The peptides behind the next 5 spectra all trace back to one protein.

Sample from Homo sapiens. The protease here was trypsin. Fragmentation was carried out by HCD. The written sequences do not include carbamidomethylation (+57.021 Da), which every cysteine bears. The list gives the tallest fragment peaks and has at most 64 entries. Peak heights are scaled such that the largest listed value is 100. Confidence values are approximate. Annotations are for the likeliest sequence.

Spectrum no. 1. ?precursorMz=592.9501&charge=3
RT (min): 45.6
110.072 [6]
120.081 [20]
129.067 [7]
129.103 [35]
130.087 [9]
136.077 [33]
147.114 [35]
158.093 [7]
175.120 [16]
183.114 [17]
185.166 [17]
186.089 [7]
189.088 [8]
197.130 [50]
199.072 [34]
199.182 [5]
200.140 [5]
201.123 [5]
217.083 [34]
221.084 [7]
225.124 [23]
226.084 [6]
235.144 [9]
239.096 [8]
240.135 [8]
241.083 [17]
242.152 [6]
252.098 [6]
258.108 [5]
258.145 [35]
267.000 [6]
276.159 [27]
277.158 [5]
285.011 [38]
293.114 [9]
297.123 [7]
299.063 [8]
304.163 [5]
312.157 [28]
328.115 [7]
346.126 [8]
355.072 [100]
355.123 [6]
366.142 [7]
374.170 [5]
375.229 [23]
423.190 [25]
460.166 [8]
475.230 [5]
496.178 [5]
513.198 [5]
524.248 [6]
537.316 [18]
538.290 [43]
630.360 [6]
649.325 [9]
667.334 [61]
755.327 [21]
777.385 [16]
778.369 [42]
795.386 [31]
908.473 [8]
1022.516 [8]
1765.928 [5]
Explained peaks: 147.114 y1, 276.159 y2, 375.229 y3, 538.290 y4, 667.334 y5, 795.386 y6, 908.473 y7, 1022.516 y8, 225.124 b2, 312.157 b3, 755.327 b7, 129.103 y1-H2O, 130.087 y1-NH3, 258.145 y2-H2O, 649.325 y5-H2O, 777.385 y6-H2O, 778.369 y6-NH3, 423.190 b4-H2O, 197.130 a2, 158.093 int. NA-CO, 183.114 int. LS-H2O, 186.089 int. NA, 189.088 int. SE-CO, 199.072 int. SE-H2O, 201.123 int. LS, 217.083 int. SE, 242.152 int. LQ, 258.108 int. QE, 293.114 int. EY, 328.115 int. SEE-H2O, 346.126 int. SEE, 136.077 imm(Y)
Ranking:
- [-17.0265]-QLSEENANLQEYVEK	99%

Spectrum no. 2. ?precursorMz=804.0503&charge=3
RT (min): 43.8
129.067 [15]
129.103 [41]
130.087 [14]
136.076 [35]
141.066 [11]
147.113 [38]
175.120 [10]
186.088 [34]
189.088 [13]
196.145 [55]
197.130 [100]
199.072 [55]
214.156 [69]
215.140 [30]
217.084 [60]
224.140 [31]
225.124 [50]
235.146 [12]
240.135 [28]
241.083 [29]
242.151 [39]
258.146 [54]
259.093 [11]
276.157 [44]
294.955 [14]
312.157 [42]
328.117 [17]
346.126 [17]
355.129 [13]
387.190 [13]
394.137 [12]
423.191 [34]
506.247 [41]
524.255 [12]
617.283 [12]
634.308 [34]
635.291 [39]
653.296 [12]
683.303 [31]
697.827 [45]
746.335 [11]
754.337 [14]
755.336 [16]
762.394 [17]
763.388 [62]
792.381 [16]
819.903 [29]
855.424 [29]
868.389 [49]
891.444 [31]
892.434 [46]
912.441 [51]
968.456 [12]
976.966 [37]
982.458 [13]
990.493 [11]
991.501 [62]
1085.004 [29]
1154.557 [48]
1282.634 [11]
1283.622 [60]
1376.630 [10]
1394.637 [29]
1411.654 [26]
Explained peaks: 147.113 y1, 276.157 y2, 506.247 y4, 635.291 y5, 763.388 y6, 892.434 y7, 991.501 y8, 1154.557 y9, 1283.622 y10, 1411.654 y11, 819.903 y13++, 855.424 y14++, 912.441 y15++, 976.966 y16++, 1085.004 y18++, 242.151 b2, 129.103 y1-H2O, 130.087 y1-NH3, 258.146 y2-H2O, 387.190 y3-H2O, 617.283 y5-H2O, 1394.637 y11-NH3, 697.827 y11-NH3++, 968.456 y16-NH3++, 224.140 b2-H2O, 225.124 b2-NH3, 312.157 b3-NH3, 683.303 b6-H2O, 754.337 b7-H2O, 755.336 b7-NH3, 868.389 b8-H2O, 982.458 b9-NH3, 214.156 a2, 186.088 int. NA, 189.088 int. SE-CO, 199.072 int. SE-H2O, 217.084 int. SE, 241.083 int. EE-H2O, 259.093 int. EE, 328.117 int. SEE-H2O, 346.126 int. SEE, 136.076 imm(Y)
Ranking:
- QLSEENANLQEYVEKETQ[+0.9840]EK	99%

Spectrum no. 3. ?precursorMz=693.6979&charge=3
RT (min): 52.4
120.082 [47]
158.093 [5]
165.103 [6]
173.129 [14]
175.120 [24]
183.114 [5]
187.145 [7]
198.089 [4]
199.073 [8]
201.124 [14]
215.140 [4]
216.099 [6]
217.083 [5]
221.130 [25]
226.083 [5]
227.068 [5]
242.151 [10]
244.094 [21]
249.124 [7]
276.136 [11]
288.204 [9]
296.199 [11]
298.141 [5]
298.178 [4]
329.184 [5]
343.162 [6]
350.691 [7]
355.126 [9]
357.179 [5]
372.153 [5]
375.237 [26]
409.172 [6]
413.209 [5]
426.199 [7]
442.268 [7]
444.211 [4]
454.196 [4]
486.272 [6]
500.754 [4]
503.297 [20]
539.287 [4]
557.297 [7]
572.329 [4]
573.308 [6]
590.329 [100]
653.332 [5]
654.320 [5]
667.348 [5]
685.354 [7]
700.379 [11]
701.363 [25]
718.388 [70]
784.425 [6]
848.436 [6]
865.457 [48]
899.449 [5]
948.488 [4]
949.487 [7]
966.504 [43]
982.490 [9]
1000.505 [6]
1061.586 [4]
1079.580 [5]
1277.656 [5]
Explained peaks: 175.120 y1, 288.204 y2, 375.237 y3, 503.297 y4, 590.329 y5, 718.388 y6, 865.457 y7, 966.504 y8, 201.124 b2, 442.268 b4, 557.297 b5, 685.354 b6, 784.425 b7, 899.449 b8, 1000.505 b9, 158.093 y1-NH3, 486.272 y4-NH3, 700.379 y6-H2O, 701.363 y6-NH3, 350.691 y6-H2O++, 848.436 y7-NH3, 948.488 y8-H2O, 949.487 y8-NH3, 1061.586 y9-H2O, 1277.656 y11-H2O, 183.114 b2-H2O, 296.199 b3-H2O, 539.287 b5-H2O, 667.348 b6-H2O, 982.490 b9-H2O, 173.129 a2, 187.145 int. TL-CO, 198.089 int. QS-H2O, 199.073 int. DT-H2O, 215.140 int. TL, 216.099 int. QS, 217.083 int. DT, 221.130 int. TF-CO, 242.151 int. LQ, 244.094 int. QD, 249.124 int. TF, 276.136 int. FQ, 329.184 int. SLQ, 343.162 int. DQV, 357.179 int. LQD, 372.153 int. QDQ, 444.211 int. SLQD, 120.082 imm(F)
Ranking:
- LSLQDQVDTLTFQSQSLR	99%

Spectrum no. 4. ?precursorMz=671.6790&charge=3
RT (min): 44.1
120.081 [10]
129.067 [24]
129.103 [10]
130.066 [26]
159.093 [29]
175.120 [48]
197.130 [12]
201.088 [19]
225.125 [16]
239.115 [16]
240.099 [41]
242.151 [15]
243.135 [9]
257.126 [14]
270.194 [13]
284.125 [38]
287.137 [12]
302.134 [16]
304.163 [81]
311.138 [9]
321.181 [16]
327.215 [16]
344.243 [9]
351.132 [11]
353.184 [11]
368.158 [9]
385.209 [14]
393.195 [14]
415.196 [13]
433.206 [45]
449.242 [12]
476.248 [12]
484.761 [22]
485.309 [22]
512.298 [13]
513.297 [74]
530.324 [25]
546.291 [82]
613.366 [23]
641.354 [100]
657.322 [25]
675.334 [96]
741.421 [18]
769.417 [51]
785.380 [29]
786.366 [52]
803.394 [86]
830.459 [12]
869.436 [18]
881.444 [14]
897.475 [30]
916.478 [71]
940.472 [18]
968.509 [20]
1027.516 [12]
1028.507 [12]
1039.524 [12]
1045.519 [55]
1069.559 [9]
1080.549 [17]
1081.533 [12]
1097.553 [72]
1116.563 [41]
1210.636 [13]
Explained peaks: 175.120 y1, 304.163 y2, 433.206 y3, 546.291 y4, 675.334 y5, 803.394 y6, 916.478 y7, 1045.519 y8, 1116.563 y9, 270.194 b2, 327.215 b3, 513.297 b4, 641.354 b5, 321.181 b5++, 769.417 b6, 385.209 b6++, 897.475 b7, 449.242 b7++, 968.509 b8, 484.761 b8++, 1097.553 b9, 1210.636 b10, 287.137 y2-NH3, 415.196 y3-H2O, 657.322 y5-H2O, 785.380 y6-H2O, 786.366 y6-NH3, 393.195 y6-H2O++, 1027.516 y8-H2O, 476.248 b8-NH3++, 741.421 a6, 1069.559 a9, 201.088 int. AE, 225.125 int. EL-H2O, 242.151 int. LQ, 243.135 int. EL, 257.126 int. QQ, 159.093 imm(W)
Ranking:
- RLGWQQQAELQELEER	99%

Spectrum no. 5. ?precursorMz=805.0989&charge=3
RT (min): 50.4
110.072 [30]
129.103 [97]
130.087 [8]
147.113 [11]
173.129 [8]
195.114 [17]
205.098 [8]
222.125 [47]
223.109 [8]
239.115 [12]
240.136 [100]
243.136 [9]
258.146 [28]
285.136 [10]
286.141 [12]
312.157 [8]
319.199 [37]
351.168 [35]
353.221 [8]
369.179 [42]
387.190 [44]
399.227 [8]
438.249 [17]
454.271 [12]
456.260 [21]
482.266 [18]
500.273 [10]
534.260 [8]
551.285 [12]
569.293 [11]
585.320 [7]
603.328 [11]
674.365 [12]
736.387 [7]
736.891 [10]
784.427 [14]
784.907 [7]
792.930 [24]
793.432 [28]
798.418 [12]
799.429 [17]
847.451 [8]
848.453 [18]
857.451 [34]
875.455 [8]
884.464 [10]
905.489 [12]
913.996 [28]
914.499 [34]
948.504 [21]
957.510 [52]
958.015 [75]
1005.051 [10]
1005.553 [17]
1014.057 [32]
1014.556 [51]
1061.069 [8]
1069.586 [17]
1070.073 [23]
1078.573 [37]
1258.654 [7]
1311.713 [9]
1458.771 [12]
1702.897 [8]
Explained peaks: 147.113 y1, 319.199 y3, 456.260 y4, 603.328 y5, 674.365 y6, 736.387 y13++, 792.930 y14++, 857.451 y15++, 913.996 y16++, 957.510 y17++, 1014.057 y18++, 1078.573 y19++, 258.146 b2, 387.190 b3, 500.273 b4, 129.103 y1-H2O, 130.087 y1-NH3, 438.249 y4-H2O, 585.320 y5-H2O, 884.464 y8-H2O, 784.427 y14-NH3++, 848.453 y15-H2O++, 905.489 y16-NH3++, 948.504 y17-H2O++, 1005.051 y18-H2O++, 1070.073 y19-NH3++, 240.136 b2-H2O, 369.179 b3-H2O, 482.266 b4-H2O, 569.293 b5-H2O, 799.429 precursor-NH3+++, 239.115 int. HT, 243.136 int. EL, 285.136 int. FH, 110.072 imm(H), 736.891 y13++ iso1, 793.432 y14++ iso1, 914.499 y16++ iso1, 958.015 y17++ iso1, 1005.553 y18-H2O++ iso1, 1014.556 y18++ iso1
Ranking:
- EKELSIELANIRDEVAFHTAK	99%

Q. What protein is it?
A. Microtubule-associated tumor suppressor candidate 2 (MTUS2, Q5JR59).

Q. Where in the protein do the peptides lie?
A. EKELSIELANIRDEVAFHTAK (1047-1067), RLGWQQQAELQELEER (1088-1103), LSLQDQVDTLTFQSQSLR (1190-1207), QLSEENANLQEYVEK (1300-1314), QLSEENANLQEYVEKETQEK (1300-1319).

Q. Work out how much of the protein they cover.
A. They cover 75 of 1369 residues (5%).